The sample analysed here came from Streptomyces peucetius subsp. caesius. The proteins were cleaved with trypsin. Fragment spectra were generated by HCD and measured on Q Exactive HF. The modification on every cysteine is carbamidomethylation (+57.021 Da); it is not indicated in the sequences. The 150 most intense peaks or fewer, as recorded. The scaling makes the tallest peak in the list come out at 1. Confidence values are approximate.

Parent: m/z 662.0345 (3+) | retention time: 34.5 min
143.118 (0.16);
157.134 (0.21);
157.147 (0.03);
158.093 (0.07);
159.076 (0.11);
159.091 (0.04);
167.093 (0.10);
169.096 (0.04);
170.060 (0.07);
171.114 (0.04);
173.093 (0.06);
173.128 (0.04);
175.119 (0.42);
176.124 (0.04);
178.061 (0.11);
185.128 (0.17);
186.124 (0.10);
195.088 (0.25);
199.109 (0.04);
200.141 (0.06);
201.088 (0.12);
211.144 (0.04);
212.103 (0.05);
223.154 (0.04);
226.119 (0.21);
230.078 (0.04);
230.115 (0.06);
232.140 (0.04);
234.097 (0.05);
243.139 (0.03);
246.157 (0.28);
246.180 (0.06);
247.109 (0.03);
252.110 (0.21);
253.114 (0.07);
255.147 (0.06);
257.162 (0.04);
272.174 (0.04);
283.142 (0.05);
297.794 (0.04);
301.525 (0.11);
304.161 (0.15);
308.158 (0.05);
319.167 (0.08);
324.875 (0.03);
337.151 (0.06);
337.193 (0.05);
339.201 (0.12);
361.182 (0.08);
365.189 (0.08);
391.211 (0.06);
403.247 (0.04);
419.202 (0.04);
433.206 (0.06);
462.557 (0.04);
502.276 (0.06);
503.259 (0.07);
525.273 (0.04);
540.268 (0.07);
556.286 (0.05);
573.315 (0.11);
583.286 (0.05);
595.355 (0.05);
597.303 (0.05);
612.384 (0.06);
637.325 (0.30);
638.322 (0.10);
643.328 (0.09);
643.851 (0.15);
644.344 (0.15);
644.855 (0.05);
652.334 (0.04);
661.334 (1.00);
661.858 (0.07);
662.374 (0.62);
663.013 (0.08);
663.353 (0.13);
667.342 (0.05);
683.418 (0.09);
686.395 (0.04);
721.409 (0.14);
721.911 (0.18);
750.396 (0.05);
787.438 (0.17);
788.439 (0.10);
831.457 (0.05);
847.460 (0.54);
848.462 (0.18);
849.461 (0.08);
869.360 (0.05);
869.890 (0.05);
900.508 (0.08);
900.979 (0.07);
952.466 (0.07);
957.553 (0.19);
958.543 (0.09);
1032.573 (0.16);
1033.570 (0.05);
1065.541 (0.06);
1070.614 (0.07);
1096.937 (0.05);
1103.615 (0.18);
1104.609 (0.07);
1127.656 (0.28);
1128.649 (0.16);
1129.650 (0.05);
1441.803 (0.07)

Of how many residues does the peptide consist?
A total of 19 residues.

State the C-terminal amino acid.
Arginine, symbol R.

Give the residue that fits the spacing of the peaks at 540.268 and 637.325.
Difference 97.057, in line with proline (P) (residue mass 97.053).

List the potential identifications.
IATGAEPQIAGKPLPPMHR (confident)

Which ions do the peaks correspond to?
a2 157.134 | y1-17 158.093 | y1 175.119 | y1+i 176.124 | b2 185.128 | ATG-18 internal 212.103 | ATG internal 230.115 | AGK internal 257.162 | y5^2 319.167 | PQI internal 339.201 | b6-18 525.273 | y4 540.268 | PQIAGK internal 595.355 | y5 637.325 | y13^2 721.409 | y13^2+i 721.911 | y7 847.460 | y7+i 848.462 | y7+2i 849.461 | y9 1032.573 | y9+i 1033.570 | y10 1103.615 | y10+i 1104.609 | y13 1441.803